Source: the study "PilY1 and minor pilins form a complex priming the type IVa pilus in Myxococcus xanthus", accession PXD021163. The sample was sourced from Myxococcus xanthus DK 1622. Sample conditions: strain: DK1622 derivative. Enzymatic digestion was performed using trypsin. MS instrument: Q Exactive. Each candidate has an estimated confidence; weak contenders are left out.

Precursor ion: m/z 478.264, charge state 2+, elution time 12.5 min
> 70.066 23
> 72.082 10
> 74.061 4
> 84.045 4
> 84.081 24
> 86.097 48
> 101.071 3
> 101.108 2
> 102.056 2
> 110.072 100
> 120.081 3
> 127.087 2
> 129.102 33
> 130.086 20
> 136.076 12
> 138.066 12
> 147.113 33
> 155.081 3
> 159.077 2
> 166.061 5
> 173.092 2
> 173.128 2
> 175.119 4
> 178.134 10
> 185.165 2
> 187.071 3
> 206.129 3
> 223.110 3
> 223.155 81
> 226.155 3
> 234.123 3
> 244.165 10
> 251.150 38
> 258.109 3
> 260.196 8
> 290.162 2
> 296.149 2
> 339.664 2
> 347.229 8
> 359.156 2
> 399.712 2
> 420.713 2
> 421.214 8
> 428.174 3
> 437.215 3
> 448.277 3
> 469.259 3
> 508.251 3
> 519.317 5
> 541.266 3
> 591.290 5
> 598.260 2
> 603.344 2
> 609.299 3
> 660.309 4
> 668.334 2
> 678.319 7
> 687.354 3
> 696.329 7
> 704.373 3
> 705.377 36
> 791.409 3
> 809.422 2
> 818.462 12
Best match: HIGEATSLK [99%]
Modifications: none | Chemical formula: C41H70N12O14 | Calculated mass: 954.5134 Da | Intensity explained: 79% | From protein: GTPase HflX (hflX, Q1DCL0) | Protein positions: 271-279 | Protein's organism: Myxococcus xanthus | Order not shown by the fragments: G3-E4
Fragment matches: immonium T (74.061) | immonium E-H2O (84.045) | immonium K-NH3 (84.081) | immonium L/I (86.097) | immonium K (101.108) | immonium E (102.056) | immonium H (110.072) | y1-H2O (129.102) | y1-NH3 (130.086) | y1 (147.113) | internal-AT-H2O (155.081) | internal-GE-CO (159.077) | internal-AT (173.092) | internal-GE (187.071) | a2 (223.155) | b2 (251.150) | internal-GEA (258.109) | y2 (260.196) | b3-H2O (290.162) | b6-H2O^2+ (296.149) | b7-H2O^2+ (339.664) | y3 (347.229) | internal-GEAT (359.156) | b4 (437.215) | y4 (448.277) | parent-H2O^2+ (469.259) | b5 (508.251) | y5 (519.317) | b6-H2O (591.290) | b6 (609.299) | a7 (668.334) | b7-H2O (678.319) | b7 (696.329) | y7 (705.377) | b8-H2O (791.409) | b8 (809.422) | y8 (818.462)